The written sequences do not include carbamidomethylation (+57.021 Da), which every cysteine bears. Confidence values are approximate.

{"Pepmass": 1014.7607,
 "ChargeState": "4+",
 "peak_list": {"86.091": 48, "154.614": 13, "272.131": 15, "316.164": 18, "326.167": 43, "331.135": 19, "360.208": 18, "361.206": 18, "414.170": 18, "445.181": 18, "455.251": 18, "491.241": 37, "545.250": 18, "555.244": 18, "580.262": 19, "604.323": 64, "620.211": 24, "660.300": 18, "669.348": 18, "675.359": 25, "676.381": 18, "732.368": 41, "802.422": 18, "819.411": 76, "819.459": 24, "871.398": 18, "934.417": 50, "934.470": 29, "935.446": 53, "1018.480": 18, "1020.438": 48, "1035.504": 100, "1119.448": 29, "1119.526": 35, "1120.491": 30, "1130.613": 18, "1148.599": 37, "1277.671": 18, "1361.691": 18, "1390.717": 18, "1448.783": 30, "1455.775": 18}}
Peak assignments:
272.131	y2-NH3+
331.135	b3+
491.241	y4+
604.323	y5+
620.211	b5+
669.348	int PLDTLE
675.359	y6+
732.368	y7+
819.411	y8+
1018.480	y10-NH3+
1035.504	y10+
1390.717	y13+
Best candidate: WGSECLATDVPLDTLESNLQHLSVLELTDSGALMANR
Reliability: 90%
Chemical formula: C173H279N47O61S2
Calculated mass: 4054.9616 Da
Precursor mass error: +12.8 ppm
Intensity explained: 37%
Bonds covered: 9 of 36
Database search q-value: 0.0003
Protein: Nuclear pore complex protein Nup160 (NUP160, Q12769)
Organism: Homo sapiens
Neutral mass: 4055.014 Da
Residues the ladder does not order: W1-S3, E4-C5, L6-V24, L25-L27, T28-D29, M34-R37

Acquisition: The sample comes from Homo sapiens. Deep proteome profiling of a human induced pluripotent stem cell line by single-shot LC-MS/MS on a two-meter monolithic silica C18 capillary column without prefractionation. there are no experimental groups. Proteolysis was carried out with trypsin. Instrument of acquisition: TripleTOF 5600.